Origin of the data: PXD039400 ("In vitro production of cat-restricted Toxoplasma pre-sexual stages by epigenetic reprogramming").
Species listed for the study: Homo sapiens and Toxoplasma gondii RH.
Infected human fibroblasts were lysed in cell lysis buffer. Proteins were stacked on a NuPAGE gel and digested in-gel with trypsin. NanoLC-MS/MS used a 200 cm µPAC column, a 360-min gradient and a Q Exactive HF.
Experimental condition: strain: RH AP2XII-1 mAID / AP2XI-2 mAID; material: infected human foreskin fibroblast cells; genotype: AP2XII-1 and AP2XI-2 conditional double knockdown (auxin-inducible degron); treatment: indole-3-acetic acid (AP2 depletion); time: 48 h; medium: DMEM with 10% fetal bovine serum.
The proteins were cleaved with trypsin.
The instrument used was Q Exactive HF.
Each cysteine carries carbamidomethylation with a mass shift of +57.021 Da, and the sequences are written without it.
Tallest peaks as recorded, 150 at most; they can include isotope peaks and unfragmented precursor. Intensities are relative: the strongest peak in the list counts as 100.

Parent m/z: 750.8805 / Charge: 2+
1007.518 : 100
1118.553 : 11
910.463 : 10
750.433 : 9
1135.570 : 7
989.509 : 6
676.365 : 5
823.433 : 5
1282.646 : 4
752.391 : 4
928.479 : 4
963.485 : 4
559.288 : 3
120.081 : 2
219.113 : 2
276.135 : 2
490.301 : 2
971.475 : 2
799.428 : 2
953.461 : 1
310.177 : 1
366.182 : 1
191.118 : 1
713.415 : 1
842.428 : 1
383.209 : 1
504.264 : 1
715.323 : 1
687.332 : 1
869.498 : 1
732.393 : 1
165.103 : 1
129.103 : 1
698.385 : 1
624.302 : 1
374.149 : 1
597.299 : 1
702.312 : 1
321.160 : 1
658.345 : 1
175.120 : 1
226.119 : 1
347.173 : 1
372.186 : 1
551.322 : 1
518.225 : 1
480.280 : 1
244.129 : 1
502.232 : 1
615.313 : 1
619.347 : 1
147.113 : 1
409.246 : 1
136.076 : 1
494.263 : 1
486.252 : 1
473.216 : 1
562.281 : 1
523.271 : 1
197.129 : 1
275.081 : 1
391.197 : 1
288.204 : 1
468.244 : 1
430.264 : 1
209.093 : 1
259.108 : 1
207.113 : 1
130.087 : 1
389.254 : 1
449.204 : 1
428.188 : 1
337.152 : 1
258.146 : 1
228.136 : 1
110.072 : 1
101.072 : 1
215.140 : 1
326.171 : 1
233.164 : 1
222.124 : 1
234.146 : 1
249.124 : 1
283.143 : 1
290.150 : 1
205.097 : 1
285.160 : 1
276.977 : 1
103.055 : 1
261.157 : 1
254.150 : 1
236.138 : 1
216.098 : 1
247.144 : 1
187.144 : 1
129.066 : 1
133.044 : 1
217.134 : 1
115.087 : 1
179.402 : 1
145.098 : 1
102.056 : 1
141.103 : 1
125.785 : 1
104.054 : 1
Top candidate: FAFQPSFGETTLR
P(correct): 0.99
Bond coverage: 11 of 12
Species: Toxoplasma gondii
Explained peaks:
101.072,Imm-Q
102.056,Imm-E
120.081,Imm-F
175.120,y1+
187.144,int TL-CO
191.118,a2+
197.129,int TL-H2O
205.097,int FG
215.140,int TL
219.113,b2+
226.119,int QP
276.135,int FQ
288.204,y2+
347.173,int AFQ
366.182,b3+
389.254,y3+
490.301,y4+
504.264,y9++
518.225,int PSFGE
559.288,y10-H2O++
619.347,y5+
676.365,y6+
823.433,y7+
910.463,y8+
989.509,y9-H2O+
1007.518,y9+
1118.553,y10-NH3+
1135.570,y10+
1282.646,y11+